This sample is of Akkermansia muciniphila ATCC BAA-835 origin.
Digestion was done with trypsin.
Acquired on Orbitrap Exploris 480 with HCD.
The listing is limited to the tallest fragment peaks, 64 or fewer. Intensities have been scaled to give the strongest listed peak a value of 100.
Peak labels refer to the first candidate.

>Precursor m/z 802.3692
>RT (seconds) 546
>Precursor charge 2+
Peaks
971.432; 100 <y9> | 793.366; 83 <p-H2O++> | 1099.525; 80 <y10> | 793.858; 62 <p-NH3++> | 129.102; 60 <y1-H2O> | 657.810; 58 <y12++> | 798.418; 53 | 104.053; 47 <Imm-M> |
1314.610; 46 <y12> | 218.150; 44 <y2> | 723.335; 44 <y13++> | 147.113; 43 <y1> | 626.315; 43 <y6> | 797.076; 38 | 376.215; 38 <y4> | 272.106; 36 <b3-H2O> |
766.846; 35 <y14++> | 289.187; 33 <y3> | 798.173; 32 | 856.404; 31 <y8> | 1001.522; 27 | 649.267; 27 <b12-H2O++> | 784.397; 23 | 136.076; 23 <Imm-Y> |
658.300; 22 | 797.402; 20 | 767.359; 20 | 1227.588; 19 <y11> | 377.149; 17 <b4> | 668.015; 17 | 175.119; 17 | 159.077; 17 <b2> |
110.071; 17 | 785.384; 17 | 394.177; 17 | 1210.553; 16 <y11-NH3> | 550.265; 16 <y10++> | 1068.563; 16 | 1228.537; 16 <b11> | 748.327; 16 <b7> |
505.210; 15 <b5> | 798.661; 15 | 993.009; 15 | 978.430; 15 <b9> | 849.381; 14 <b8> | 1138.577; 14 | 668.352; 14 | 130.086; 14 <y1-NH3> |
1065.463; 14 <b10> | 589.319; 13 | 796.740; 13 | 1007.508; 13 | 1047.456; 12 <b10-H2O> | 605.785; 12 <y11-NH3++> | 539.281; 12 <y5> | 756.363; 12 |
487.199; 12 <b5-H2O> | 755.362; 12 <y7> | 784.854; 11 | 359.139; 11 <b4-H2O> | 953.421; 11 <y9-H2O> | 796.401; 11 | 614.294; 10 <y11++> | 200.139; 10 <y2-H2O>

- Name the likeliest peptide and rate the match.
    ASMSQKDTESYSAAK (secure, 99%)